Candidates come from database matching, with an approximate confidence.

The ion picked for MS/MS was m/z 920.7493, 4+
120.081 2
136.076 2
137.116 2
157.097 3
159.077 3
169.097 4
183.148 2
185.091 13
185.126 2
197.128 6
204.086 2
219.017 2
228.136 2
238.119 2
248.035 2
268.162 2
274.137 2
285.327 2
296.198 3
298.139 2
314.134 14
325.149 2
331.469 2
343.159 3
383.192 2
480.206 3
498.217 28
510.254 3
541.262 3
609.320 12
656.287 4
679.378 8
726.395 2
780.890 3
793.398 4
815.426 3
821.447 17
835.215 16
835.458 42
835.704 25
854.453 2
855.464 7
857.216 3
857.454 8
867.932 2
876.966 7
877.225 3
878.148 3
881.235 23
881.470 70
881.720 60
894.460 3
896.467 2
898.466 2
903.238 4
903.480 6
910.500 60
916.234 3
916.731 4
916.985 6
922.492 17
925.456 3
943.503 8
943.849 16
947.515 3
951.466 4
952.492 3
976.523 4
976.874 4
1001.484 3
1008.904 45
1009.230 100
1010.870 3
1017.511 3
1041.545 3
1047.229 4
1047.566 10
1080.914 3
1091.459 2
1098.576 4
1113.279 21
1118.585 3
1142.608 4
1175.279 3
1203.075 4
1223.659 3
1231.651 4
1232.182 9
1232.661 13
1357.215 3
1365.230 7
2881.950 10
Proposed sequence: ASPSPTDPVVPAVPIGPPPAGFRDILLREGPEGFAR (prob. 90%)
Modified residues: none; Theoretical neutral mass: 3678.9522 Da; Matched intensity: 46%; Backbone bonds with an ion: 13 of 35; Taxon: Homo sapiens; Measured neutral mass: 3678.968 Da; Order taken from the database: A1-S2, P3-S4, P14-P19, G21-D24, I25-R36
Annotation: 120.081 = Imm-F, 159.077 = b2, 228.136 = a3, 238.119 = b3-H2O, 268.162 = int VPA, 296.198 = int PVV, 314.134 = int PTD, 325.149 = b4-H2O, 343.159 = b4, 383.192 = int PSPT, 498.217 = int PSPTD, 510.254 = int PTDPV, 541.262 = b6, 609.320 = int PTDPVV, 656.287 = b7, 679.378 = y12 2+, 821.447 = y23 3+, 854.453 = y24 3+, 878.148 = y25 3+, 910.500 = y26 3+, 916.234 = parent-H2O 4+, 916.985 = y16 2+, 943.503 = y17-H2O 2+, 951.466 = b10, 952.492 = y17 2+, 976.523 = y28 3+, 1001.484 = y9-NH3, 1008.904 = y29 3+, 1009.230 = y29 3+ iso1, 1047.229 = y30 3+, 1047.566 = y30 3+ iso1, 1080.914 = y31 3+, 1113.279 = y32 3+, 1231.651 = y23 2+, 1365.230 = y26 2+

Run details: The sample originates from Homo sapiens. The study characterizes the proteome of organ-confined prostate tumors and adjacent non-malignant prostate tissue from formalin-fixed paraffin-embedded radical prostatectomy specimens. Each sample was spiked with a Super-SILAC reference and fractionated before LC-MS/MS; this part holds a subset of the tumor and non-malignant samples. The protease here was trypsin. Fragmentation method: HCD.